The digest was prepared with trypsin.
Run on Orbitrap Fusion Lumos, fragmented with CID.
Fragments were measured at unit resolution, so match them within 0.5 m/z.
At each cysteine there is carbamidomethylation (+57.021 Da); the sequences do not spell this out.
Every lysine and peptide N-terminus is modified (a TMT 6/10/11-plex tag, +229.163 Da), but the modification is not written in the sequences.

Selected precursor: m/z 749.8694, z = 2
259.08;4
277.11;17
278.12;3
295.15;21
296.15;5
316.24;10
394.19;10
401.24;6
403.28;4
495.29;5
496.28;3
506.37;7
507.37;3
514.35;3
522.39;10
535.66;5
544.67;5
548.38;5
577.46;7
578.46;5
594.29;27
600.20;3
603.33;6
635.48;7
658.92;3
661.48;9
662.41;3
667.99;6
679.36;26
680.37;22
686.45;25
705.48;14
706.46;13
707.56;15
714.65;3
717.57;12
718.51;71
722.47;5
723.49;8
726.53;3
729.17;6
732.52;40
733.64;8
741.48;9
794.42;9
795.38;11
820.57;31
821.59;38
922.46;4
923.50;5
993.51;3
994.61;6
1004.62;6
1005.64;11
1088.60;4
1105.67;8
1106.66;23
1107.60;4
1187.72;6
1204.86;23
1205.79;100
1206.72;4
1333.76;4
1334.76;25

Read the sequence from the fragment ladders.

Precursor m/z = 749.8694, charge = 2+, neutral mass = 1497.724 Da.

y ladder from the C-terminus, baseline water + proton = 19.018:
y2 295.15: +276.13 = a gap that may be E + F, or E + M(+15.99), or L/I + Y (this step gives no order)
y3 394.19: +99.04 = V
y4 495.29: +101.10 = T
y6 679.36: +184.07 = a gap that may be A + L/I, or P + S (this step gives no order)
y7 794.42: +115.06 = D
y ion 922.46: +128.04 = a gap that may be Q, or A + G (this step gives no order)
y ion 993.51: +71.05 = A
y ion 1106.66: +113.15 = L/I
Difference between MH+ and the last y ion: 392.07 = Y with the terminal +229.16

b series, read from the N-terminus, starting from a proton (1.007):
b2 506.37: +505.36 = a gap that may be E + F, or E + M(+15.99), or L/I + Y, after taking off the terminal +229.16 (this step gives no order)
b3 577.46: +71.09 = A
b ion 705.48: +128.02 = a gap that may be Q, or A + G (this step gives no order)
b ion 820.57: +115.09 = D
b ion 1004.62: +184.05 = a gap that may be A + L/I, or P + S (this step gives no order)
b ion 1105.67: +101.05 = T
b ion 1204.86: +99.19 = V
b ion 1333.76: +128.90 = E
From: last b ion; to: whole peptide (MH+ - H2O); difference: 146.96 = a gap consistent with F, or M(+15.99)

Combined: YLA<gap 128.02>D<gap 184.05>TVE<gap 146.96>. These steps give only the mass of each gap. L stands for leucine or isoleucine, which have the same mass.

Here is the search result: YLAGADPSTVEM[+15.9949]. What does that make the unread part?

128.02 Da is GA, whose residues add up to 128.059.
184.05 Da is PS, whose residues add up to 184.085.
146.96 Da is M[+15.9949], whose residues add up to 147.035.
Whole peptide: calculated 1497.722 Da, measured 1497.724.

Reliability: almost certain
Fragment ions: 295.15 (y2), 394.19 (y3), 495.29 (y4), 679.36 (y6), 794.42 (y7), 922.46 (y9), 993.51 (y10), 1106.66 (y11), 506.37 (b2), 577.46 (b3), 705.48 (b5), 820.57 (b6), 1004.62 (b8), 1105.67 (b9), 1204.86 (b10), 1333.76 (b11), 277.11 (y2-H2O), 1088.60 (y11-H2O), 1187.72 (b10-NH3), 507.37 (b2+i), 1107.60 (y11+i)